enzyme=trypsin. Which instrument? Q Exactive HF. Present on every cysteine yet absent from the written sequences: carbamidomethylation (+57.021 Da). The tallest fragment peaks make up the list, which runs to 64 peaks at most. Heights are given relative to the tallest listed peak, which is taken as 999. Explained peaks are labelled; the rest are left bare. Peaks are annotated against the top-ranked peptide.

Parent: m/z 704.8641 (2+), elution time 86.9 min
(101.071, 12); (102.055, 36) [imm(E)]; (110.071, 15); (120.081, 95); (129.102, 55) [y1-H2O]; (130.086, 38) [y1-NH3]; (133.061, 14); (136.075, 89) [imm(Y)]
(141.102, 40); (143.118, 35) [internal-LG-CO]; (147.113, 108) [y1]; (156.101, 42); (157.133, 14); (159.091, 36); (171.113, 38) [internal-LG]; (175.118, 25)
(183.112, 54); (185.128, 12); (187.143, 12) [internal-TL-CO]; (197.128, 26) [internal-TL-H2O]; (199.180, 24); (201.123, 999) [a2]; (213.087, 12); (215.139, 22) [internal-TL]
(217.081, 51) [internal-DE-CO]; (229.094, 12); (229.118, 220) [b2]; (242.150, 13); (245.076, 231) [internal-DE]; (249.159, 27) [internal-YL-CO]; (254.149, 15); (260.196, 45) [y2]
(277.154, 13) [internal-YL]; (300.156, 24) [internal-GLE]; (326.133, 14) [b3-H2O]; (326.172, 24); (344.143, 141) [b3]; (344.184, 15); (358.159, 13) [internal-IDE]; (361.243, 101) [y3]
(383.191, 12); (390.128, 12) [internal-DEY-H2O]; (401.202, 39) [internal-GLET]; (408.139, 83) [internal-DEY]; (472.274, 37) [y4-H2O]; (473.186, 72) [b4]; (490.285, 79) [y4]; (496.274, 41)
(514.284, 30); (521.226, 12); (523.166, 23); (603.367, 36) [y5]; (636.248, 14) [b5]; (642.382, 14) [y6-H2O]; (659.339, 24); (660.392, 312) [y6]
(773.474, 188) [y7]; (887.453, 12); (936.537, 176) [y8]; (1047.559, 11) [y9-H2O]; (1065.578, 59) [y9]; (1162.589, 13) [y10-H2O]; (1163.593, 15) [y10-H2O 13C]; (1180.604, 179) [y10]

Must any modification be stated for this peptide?
No, none.

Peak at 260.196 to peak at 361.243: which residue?
The observed gap, 101.047, agrees with the residue mass of threonine (T), 101.048.

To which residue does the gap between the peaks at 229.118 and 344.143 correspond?
Taking the difference yields 115.025, in agreement with aspartate (D), residue mass 115.027.

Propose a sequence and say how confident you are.
DIDEYLGLETLK - 0.99